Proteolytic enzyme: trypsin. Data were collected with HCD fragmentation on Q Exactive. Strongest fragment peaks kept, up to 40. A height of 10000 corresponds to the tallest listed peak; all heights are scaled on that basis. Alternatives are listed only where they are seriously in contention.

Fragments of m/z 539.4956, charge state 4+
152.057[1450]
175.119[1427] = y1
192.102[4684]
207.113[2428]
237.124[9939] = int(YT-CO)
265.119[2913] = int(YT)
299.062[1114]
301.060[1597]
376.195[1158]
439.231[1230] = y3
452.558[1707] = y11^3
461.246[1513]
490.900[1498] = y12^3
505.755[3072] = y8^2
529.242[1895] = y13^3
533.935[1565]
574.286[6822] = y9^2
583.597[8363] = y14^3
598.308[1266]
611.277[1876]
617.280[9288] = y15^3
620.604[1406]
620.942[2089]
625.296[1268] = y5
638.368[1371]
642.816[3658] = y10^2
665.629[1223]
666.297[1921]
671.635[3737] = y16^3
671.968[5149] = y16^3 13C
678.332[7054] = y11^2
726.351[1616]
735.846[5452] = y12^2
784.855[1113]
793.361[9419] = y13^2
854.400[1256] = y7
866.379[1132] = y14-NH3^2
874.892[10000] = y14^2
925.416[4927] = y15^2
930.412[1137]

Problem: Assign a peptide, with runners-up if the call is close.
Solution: AAYTYDDAHHRQTGEYTR
Confidence in the match: 0.99

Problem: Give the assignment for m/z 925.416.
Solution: The peak at m/z 925.416 belongs to y15^2, i.e. the last 15 residues (TYDDAHHRQTGEYTR), charge 2+.